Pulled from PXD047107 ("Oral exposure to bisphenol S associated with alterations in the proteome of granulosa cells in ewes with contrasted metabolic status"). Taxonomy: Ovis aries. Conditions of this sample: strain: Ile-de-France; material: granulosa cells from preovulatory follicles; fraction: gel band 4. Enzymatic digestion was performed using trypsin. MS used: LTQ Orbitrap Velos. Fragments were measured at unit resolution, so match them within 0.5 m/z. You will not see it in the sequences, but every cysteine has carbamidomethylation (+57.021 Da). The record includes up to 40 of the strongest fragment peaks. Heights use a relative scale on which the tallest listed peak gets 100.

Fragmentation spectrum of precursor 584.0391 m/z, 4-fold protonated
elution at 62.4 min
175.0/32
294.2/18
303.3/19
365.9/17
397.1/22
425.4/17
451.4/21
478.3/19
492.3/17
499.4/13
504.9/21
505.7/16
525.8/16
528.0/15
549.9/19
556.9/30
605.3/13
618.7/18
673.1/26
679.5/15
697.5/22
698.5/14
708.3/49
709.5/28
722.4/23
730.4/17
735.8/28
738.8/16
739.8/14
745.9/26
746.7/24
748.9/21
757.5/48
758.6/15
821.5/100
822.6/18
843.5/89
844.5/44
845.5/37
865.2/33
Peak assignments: y4 at 492.3; y5 +L at 605.3; y5++ at 303.3; y11++ at 618.7; y13++ +GT at 697.5; y14++ +P at 745.9; b5 at 478.3; b7 +D[Cation:Na]D at 730.4; b7++ at 365.9; b8 +L at 843.5; b10++ +PG at 499.4; b11++ +T at 549.9; b17++ at 865.2; b8 isotope at 844.5
Possible identities:
1. AVGHLDDLPGTLSDLSDLHAHK + a sodium ion in place of a proton (+21.982 Da) (site open) (40%)
2. something else (60%)